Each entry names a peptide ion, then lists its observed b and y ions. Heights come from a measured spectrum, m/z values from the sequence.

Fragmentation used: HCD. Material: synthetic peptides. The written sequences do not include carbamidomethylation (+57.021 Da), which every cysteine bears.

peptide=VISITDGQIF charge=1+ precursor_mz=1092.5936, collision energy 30
300.192=100 <b3>
814.430=61 <b8>
213.160=54 <b2>
514.324=45 <b5>
629.350=38 <b6>
279.170=36 <y2>
166.086=26 <y1>

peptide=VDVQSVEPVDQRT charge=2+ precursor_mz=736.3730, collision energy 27
715.373=100 <y6>
844.416=72 <y7>
1030.516=60 <y9>
404.225=35 <y3>
943.484=27 <y8>
215.103=20 <b2>
314.171=18 <b3>
1158.575=15 <y10>
529.262=13 <b5>
442.230=12 <b4>
519.252=12 <y4>
628.330=7 <b6>
629.325=7 <y11 2+>
618.321=6 <y5>
757.373=6 <b7>
276.167=5 <y2>
579.791=5 <y10 2+>
358.190=4 <y6 2+>

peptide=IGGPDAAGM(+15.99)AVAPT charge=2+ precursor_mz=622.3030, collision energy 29
217.118=100 <y2>
288.155=16 <y3>
1027.488=9 <b12>
857.382=8 <b10>
956.451=6 <b11>
786.345=4 <b9>
582.288=3 <b7>
120.066=2 <y1>
511.251=2 <b6>
440.214=1 <b5>
639.310=1 <b8>

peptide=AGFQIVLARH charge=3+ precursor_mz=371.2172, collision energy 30
496.299=100 <y4>
595.367=76 <y5>
383.215=46 <y3>
276.134=44 <b3>
708.452=41 <y6>
156.077=24 <y1>
404.193=18 <b4>
129.066=15 <b2>
248.653=11 <y4 2+>
312.178=8 <y2>
836.510=7 <y7>
298.187=6 <y5 2+>
517.277=4 <b5>
354.729=3 <y6 2+>
492.293=2 <y8 2+>

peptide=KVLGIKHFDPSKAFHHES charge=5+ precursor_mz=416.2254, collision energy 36
520.251=100 <y9 2+>
347.170=92 <y9 3+>
372.151=92 <y3>
106.050=60 <y1>
471.725=52 <y8 2+>
509.210=36 <y4>
727.316=36 <y6>
428.209=32 <y7 2+>
228.171=20 <b2>
346.875=20 <b9 3+>
656.279=20 <y5>
243.110=16 <y6 3+>
942.443=16 <y8>
364.162=12 <y6 2+>
398.276=12 <b4>
519.808=12 <b9 2+>
855.411=12 <y7>
328.643=8 <y5 2+>
341.255=8 <b3>
388.761=8 <b7 2+>
480.221=8 <y12 3+>
579.622=8 <y15 3+>
719.829=8 <y12 2+>
235.092=4 <y2>
255.109=4 <y4 2+>
522.920=4 <y13 3+>
569.323=4 <b15 3+>
639.455=4 <b6>
650.339=4 <y17 3+>
1039.496=4 <y9>

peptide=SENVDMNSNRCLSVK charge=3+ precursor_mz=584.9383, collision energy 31
768.867=100 <y13 2+>
662.311=77 <y11 2+>
217.082=49 <b2>
711.845=36 <y12 2+>
604.797=33 <y10 2+>
147.113=17 <y1>
331.125=17 <b3>
539.277=9 <y9 2+>
246.181=8 <y2>
333.213=7 <y3>
833.388=4 <y14 2+>
1323.614=4 <y11>
482.256=3 <y8 2+>
1077.547=3 <y9>
430.193=2 <b4>
963.504=2 <y8>
1208.587=2 <y10>
876.472=1 <y7>

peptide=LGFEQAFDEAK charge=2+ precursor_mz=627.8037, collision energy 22
542.751=100 <y9 2+>
680.325=93 <y6>
808.384=79 <y7>
609.288=64 <y5>
937.426=64 <y8>
1141.516=50 <y10>
447.224=43 <b4>
218.150=29 <y2>
318.181=29 <b3>
462.219=29 <y4>
575.282=21 <b5>
1084.495=21 <y9>
147.113=14 <y1>
171.113=14 <b2>
347.193=14 <y3>
571.262=14 <y10 2+>
646.320=14 <b6>
1037.457=14 <b9>
793.388=7 <b7>
908.415=7 <b8>

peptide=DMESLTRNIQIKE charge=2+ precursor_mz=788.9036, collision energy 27
276.155=100 <y2>
1301.652=78 <b11>
1188.568=72 <b10>
1060.509=39 <b9>
731.390=33 <y12 2+>
389.239=28 <y3>
594.788=22 <b10 2+>
247.075=17 <b2>
376.117=17 <b3>
601.349=17 <y10 2+>
947.425=17 <b8>
148.060=11 <y1>
474.216=11 <b8 2+>
517.298=11 <y4>
530.758=11 <b9 2+>
665.870=11 <y11 2+>
715.377=11 <b12 2+>
1001.574=11 <y8>
463.149=6 <b4>
651.330=6 <b11 2+>
833.382=6 <b7>
1201.690=6 <y10>

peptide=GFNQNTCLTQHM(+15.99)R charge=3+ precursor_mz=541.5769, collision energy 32
709.817=100 <y11 2+>
588.766=93 <y9 2+>
688.320=93 <y5>
531.745=83 <y8 2+>
205.097=69 <b2>
459.213=59 <y3>
801.404=55 <y6>
481.221=48 <y7 2+>
587.272=48 <y4>
652.795=41 <y10 2+>
322.154=38 <y2>
961.434=38 <y7>
401.205=28 <y6 2+>
175.119=24 <y1>
344.663=24 <y5 2+>
1062.482=24 <y8>
1176.525=21 <y9>
319.140=14 <b3>
447.199=10 <b4>

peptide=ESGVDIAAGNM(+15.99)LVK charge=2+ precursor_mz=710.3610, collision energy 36
819.439=100 <y8>
748.402=56 <y7>
677.365=52 <y6>
1047.550=51 <y10>
274.103=43 <b3>
932.523=25 <y9>
147.113=19 <y1>
246.181=19 <y2>
359.265=18 <y3>
488.199=18 <b5>
217.082=17 <b2>
373.172=9 <b4>
620.344=8 <y5>

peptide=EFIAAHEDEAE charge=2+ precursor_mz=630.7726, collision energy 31
148.060=100 <y1>
219.098=26 <y2>
277.118=24 <b2>
871.343=21 <y8>
984.427=17 <y9>
1042.448=14 <b9>
1113.485=12 <b10>
800.306=8 <y7>
729.269=6 <y6>
798.378=6 <b7>
390.202=5 <b3>
913.405=5 <b8>
532.277=3 <b5>
669.336=3 <b6>